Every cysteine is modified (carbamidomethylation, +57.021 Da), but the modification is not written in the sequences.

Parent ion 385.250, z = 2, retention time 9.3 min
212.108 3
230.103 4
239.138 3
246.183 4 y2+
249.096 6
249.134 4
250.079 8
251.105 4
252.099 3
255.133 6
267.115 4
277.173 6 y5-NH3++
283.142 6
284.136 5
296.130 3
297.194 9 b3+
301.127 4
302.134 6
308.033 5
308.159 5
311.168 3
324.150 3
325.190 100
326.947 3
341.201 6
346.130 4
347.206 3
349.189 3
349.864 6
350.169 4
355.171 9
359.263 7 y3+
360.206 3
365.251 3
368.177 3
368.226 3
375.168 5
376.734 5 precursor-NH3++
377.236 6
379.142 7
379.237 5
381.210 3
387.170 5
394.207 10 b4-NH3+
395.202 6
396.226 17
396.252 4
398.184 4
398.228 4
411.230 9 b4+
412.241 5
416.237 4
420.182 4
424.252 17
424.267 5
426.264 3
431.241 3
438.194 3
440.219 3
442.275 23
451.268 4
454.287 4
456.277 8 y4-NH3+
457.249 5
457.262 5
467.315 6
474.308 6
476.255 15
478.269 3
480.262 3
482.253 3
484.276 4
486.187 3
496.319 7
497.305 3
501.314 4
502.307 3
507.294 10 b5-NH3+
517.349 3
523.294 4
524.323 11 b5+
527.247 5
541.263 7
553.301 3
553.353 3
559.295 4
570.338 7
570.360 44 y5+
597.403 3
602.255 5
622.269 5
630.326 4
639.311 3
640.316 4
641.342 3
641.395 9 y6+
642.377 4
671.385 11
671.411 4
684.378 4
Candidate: KAPNLVK
Chance of being right: 0.90
PTMs: none | Elemental formula: C35H64N10O9 | Intensity explained: 20% | Cleavages seen: 5 of 6 | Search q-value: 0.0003 | Protein match: 3-5 exonuclease family protein (BruAb1_0117, Q57FQ1) | Precursor neutral mass: 768.485 Da | Order not fixed by the main ion series: V6-K7

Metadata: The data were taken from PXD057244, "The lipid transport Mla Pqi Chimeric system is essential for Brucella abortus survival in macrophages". Species sampled: Brucella abortus. Sample details: material: cell lysate; extract: Strep-tag affinity pull-down of MpcA (MagStrep XT beads). Proteins were proteolysed with trypsin. The peptides were measured on timsTOF Pro.